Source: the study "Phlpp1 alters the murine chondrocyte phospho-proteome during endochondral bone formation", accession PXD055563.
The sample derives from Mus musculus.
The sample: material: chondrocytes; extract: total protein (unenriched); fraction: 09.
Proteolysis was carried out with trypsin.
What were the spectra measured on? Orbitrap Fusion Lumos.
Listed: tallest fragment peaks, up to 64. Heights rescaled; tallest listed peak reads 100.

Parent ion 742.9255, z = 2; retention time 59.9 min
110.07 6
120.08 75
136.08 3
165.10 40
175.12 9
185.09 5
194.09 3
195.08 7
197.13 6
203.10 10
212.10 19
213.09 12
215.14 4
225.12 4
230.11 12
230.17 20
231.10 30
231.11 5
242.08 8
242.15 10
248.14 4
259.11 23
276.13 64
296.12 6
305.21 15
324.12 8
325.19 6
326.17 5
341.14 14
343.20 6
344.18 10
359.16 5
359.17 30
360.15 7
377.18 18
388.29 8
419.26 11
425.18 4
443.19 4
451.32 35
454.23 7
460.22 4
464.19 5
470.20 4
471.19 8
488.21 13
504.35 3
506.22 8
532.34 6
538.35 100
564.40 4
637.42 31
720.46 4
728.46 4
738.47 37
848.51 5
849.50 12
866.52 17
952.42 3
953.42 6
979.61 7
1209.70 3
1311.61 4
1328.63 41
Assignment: FQTEIQTVSK(+304.21) - probable, 90%
Modified residues: a TMTpro tag on K10
Theoretical neutral mass: 1483.8207 Da
Observed mass: 1483.836 Da
Ion assignments: 538.35 is y2, 120.08 is imm F, 276.13 is b2, 738.47 is y4, 451.32 is y1, 637.42 is y3, 359.17 is b3-H2O, 231.10 is internal-TE, 259.11 is b2-NH3, 212.10 is internal-QT-H2O, 377.18 is b3, 866.52 is y5, 305.21 is tag ion, 341.14 is internal-QTE-H2O, 488.21 is b4-H2O, 849.50 is y5-NH3, 230.11 is internal-QT, 213.09 is internal-TE-H2O, 203.10 is internal-TE-CO, 242.15 is internal-IQ, 344.18 is internal-TEI, 506.22 is b4, 979.61 is y6, 360.15 is b3-NH3, 343.20 is internal-IQT, 325.19 is internal-IQT-H2O, 848.51 is y5-H2O, 359.16 is internal-QTE, 326.17 is internal-TEI-H2O, 248.14 is a2, 720.46 is y4-H2O, 1209.70 is y8